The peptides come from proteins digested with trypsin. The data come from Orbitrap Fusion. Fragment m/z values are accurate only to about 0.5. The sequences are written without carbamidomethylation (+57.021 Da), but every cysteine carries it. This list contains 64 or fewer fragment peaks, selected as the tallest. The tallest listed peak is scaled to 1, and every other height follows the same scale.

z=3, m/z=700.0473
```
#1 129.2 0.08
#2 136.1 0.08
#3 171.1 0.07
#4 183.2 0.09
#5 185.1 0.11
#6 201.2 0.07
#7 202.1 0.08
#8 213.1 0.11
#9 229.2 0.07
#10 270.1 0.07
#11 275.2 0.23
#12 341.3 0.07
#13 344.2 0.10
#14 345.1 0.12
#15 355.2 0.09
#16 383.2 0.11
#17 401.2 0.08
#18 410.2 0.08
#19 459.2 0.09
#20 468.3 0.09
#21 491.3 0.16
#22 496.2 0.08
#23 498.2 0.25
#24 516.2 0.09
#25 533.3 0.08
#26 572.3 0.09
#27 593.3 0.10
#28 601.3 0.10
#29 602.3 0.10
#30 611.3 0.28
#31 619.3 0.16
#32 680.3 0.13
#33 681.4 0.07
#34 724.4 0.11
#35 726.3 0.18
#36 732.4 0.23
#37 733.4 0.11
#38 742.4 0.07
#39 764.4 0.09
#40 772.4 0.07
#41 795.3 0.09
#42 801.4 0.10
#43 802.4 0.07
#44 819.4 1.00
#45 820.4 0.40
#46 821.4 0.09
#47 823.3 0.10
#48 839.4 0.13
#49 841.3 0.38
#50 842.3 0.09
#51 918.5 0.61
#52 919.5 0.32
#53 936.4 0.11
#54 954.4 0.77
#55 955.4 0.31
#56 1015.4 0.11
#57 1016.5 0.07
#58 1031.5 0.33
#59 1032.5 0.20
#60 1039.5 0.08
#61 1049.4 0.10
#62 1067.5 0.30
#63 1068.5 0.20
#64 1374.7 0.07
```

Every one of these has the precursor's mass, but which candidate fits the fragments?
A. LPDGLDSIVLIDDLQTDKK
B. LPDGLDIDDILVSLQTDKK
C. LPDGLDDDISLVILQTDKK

B
Series b and y, matched ions: 8 for A, 18 for B and 11 for C.

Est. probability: 0.98
Peak annotations: y7 (819.4), b9 (954.4), y8 (918.5), y7 isotope (820.4), y9 (1031.5), y8 isotope (919.5), b9 isotope (955.4), b10 (1067.5), b6 (611.3), y2 (275.2), y6 (732.4), y9 isotope (1032.5), b10 isotope (1068.5), y5 (619.3), y4 (491.3), b8 (839.4), b4 (383.2), b9-H2O (936.4), y6 isotope (733.4), b7 (724.4), y7-H2O (801.4), y5-NH3 (602.3), y5-H2O (601.3), b10-H2O (1049.4), b6-H2O (593.3), b15-H2O++ (795.3), a4 (355.2), y9++ (516.2), y12+++ (459.2), a2 (183.2), a5 (468.3), b5 (496.2), y7++ (410.2), y12 (1374.7)